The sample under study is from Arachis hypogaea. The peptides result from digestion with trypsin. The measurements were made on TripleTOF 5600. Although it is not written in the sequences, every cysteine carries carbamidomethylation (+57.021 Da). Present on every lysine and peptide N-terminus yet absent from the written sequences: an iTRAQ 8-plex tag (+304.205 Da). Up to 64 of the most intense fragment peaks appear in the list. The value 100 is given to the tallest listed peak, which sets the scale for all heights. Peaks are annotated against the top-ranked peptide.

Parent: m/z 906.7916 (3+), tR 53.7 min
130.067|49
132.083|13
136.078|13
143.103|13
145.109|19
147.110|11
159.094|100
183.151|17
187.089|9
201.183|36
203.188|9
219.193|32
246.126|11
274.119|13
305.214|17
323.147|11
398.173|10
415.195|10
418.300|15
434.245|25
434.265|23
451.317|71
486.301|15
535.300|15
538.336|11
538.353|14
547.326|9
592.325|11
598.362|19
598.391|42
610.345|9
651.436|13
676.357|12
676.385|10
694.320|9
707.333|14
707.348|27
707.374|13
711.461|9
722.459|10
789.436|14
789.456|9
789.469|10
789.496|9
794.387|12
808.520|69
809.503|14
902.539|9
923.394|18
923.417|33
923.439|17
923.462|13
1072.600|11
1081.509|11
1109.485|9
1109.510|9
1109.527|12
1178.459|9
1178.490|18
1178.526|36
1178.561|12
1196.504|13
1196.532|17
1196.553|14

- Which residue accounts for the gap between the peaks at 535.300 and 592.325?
  Taking the difference yields 57.025, in agreement with glycine (G), residue mass 57.021.

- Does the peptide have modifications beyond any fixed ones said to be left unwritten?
  Yes, namely deamidation on N4.

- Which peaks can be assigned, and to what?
  y1 (451.317), y2 (598.391), y3 (711.461), y4 (808.520), b2 (535.300), b3 (592.325), b4 (707.348), b5 (794.387), b6 (923.417), b7 (1109.510), b8 (1196.532), b8-H2O (1178.526), a7 (1081.509), internal WLD (415.195), immonium W (159.094)

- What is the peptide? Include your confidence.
  ETGN[Deamidated]SEWSWLDVSNPIFK
Confidence in the match: 0.99